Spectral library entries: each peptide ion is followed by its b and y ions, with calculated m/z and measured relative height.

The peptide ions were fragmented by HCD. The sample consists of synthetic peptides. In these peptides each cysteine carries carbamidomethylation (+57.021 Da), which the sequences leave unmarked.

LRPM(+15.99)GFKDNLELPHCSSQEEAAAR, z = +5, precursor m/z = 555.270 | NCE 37
picco 388.2303: 100 "y4" / picco 317.1932: 63 "y3" / picco 517.2729: 50 "y5" / picco 175.1190: 49 "y1"
picco 246.1561: 30 "y2" / picco 646.3155: 25 "y6" / picco 270.1924: 25 "b2" / picco 718.3705: 15 "b6"
picco 659.3347: 15 "b11²⁺" / picco 715.8766: 13 "b12²⁺" / picco 538.2713: 12 "b9²⁺" / picco 555.6241: 10 "b14³⁺"
picco 481.2498: 10 "b8²⁺" / picco 594.8134: 9 "b10²⁺" / picco 832.9325: 8 "b14²⁺" / picco 846.4655: 6 "b7"
picco 764.4030: 5 "b13²⁺" / picco 571.3021: 5 "b5" / picco 608.9677: 4 "b15³⁺" / picco 514.2806: 4 "b4"
picco 637.9783: 4 "b16³⁺" / picco 666.9890: 4 "b17³⁺" / picco 961.4924: 3 "b8" / picco 194.6188: 3 "y4²⁺"

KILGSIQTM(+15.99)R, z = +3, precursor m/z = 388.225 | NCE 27
picco 499.3239: 100 "b5" / picco 423.2020: 80 "y3" / picco 551.2606: 69 "y4" / picco 612.4079: 25 "b6"
picco 175.1190: 17 "y1" / picco 322.1544: 12 "y2" / picco 412.2918: 9 "b4" / picco 355.2704: 6 "b3"
picco 276.1339: 6 "y4²⁺" / picco 242.1863: 4 "b2" / picco 212.1047: 4 "y3²⁺" / picco 740.4665: 3 "b7"
picco 664.3447: 1 "y5" / picco 332.6760: 1 "y5²⁺" / picco 808.3982: 1 "y7"

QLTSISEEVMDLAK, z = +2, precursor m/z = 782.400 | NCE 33
picco 1021.4871: 100 "y9" / picco 242.1499: 52 "b2" / picco 1322.6508: 47 "y12" / picco 577.3014: 32 "y5"
picco 331.2340: 29 "y3" / picco 446.2609: 27 "y4" / picco 218.1499: 26 "y2" / picco 147.1128: 24 "y1"
picco 343.1976: 23 "b3" / picco 1221.6031: 22 "y11" / picco 676.3698: 21 "y6" / picco 805.4124: 20 "y7"
picco 934.4550: 19 "y8" / picco 1134.5710: 16 "y10" / picco 430.2296: 7 "b4" / picco 1435.7349: 2 "y13"
picco 543.3137: 2 "b5" / picco 888.4309: 1 "b8"

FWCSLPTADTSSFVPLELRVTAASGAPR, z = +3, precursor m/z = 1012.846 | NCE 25
picco 1172.1188: 100 "y23²⁺" / picco 1272.1769: 11 "y25²⁺" / picco 719.4122: 6 "y14²⁺" / picco 334.1550: 6 "b2"
picco 1037.5500: 6 "y20²⁺" / picco 1228.6608: 6 "y24²⁺" / picco 494.1856: 6 "b3" / picco 1352.1921: 6 "y26²⁺"
picco 980.0366: 5 "y19²⁺" / picco 694.3018: 4 "b5" / picco 1073.0686: 4 "y21²⁺" / picco 1123.5924: 4 "y22²⁺"
picco 175.1190: 3 "y1" / picco 1275.6385: 3 "b23²⁺" / picco 581.2177: 3 "b4" / picco 1154.0775: 2 "b20²⁺"
picco 1104.5433: 2 "b19²⁺"

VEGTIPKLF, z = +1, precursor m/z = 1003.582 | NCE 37
picco 229.1183: 100 "b2" / picco 504.3181: 44 "y4" / picco 387.1874: 35 "b4" / picco 286.1397: 32 "b3"
picco 407.2653: 23 "y3" / picco 279.1703: 6 "y2"

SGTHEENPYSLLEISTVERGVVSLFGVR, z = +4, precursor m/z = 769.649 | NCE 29
picco 753.4254: 100 "y14²⁺" / picco 809.9674: 97 "y15²⁺" / picco 874.4887: 87 "y16²⁺" / picco 931.0307: 41 "y17²⁺"
picco 709.9094: 28 "y13²⁺" / picco 729.3308: 24 "b13²⁺" / picco 608.2675: 17 "b11²⁺" / picco 678.3933: 14 "y6"
picco 659.3855: 12 "y12²⁺" / picco 478.2773: 11 "y4" / picco 175.1190: 10 "y1" / picco 777.4617: 9 "y7"
picco 609.8513: 8 "y11²⁺" / picco 664.8095: 7 "b12²⁺" / picco 1100.5294: 7 "b20²⁺" / picco 1150.0637: 5 "b21²⁺"
picco 331.2088: 5 "y3" / picco 755.2955: 5 "b7" / picco 829.3889: 4 "b15²⁺" / picco 785.8728: 4 "b14²⁺"
picco 508.2094: 3 "b9²⁺" / picco 426.6778: 3 "b8²⁺"

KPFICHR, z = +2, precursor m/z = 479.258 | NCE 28
picco 415.2105: 100 "y6²⁺" / picco 829.4138: 82 "y6" / picco 732.3610: 40 "y5" / picco 175.1190: 34 "y1"
picco 585.2926: 17 "y4" / picco 226.1550: 15 "b2" / picco 472.2085: 13 "y3" / picco 783.3970: 8 "b6"
picco 366.6841: 5 "y5²⁺" / picco 373.2234: 5 "b3" / picco 312.1779: 2 "y2"

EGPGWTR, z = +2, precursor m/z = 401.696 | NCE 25
picco 308.6637: 100 "y5²⁺" / picco 276.1666: 67 "y2" / picco 519.2674: 34 "y4" / picco 462.2459: 26 "y3"
picco 616.3202: 13 "y5" / picco 175.1190: 7 "y1" / picco 337.1745: 7 "y6²⁺" / picco 673.3416: 3 "y6"
picco 187.0713: 2 "b2" / picco 284.1241: 1 "b3" / picco 260.1373: 1 "y4²⁺" / picco 527.2249: 1 "b5"